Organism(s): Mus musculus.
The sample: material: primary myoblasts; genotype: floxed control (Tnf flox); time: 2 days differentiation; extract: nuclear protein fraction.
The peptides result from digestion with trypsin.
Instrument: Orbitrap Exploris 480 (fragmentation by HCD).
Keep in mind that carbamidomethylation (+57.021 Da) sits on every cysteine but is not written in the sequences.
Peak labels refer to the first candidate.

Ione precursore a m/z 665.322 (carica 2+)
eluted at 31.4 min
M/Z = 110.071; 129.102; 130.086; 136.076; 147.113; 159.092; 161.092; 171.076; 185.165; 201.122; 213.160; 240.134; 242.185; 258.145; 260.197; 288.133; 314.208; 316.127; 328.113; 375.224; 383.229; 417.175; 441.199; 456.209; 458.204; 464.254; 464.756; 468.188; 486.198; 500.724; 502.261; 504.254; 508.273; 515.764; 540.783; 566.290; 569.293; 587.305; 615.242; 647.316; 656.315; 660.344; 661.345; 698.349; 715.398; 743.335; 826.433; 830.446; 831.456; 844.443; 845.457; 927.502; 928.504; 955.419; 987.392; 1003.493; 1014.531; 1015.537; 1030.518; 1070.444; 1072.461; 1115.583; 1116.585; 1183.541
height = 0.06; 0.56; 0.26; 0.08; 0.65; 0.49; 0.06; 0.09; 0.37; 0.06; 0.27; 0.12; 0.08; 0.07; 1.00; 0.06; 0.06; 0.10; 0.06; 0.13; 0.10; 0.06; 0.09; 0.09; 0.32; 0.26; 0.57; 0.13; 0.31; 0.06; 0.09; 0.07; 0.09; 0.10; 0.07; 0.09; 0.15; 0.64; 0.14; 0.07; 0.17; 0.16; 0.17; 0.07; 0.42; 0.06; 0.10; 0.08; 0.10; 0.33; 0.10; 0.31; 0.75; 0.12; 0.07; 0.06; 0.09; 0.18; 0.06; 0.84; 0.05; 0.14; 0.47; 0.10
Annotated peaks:
147.11 y(1) +K
260.20 y(2) +L
375.22 y(3) +D
587.31 y(5) +PD
715.40 y(6) +K
844.44 y(7) +E
1030.52 y(8) +W
515.76 y(8)(2+)
566.29 y(9)(2+) +T
486.20 b(4)
615.24 b(5) +E
743.34 b(6) +K
955.42 b(8) +PD
1070.44 b(9) +D
129.10 y(1)-H2O
130.09 y(1)-NH3
242.19 y(2)-H2O
569.29 y(5)-H2O
826.43 y(7)-H2O
468.19 b(4)-H2O
171.08 a(2)
458.20 a(4)
656.32 prec-H2O(2+)
240.13 internal EK-H2O
258.15 internal EK
288.13 internal TW
316.13 internal WE
328.11 internal PDD
417.18 internal TWE
441.20 internal PDDL
456.21 internal KPDD
159.09 immonium W
Call: (pyro)-QSTWEKPDDLK - 99%
Modified residues: cyclisation to pyroglutamate on the N-terminus
Elemental formula: C59H88N14O21
Theoretical neutral mass: 1328.6248 Da
Protein: Pre-mRNA-processing factor 40 homolog A (Prpf40a, Q9R1C7)
Position in protein: 165-175
Taxon: Mus musculus
Apparently also in the isolation window: LVTSPGLGVQGSGR [z=2] - b(2) 213.16, b(3) 314.21, y(5) 504.25, y(7) 660.34, y(9) 830.45, y(10) 927.50, y(11) 1014.53, y(12) 1115.58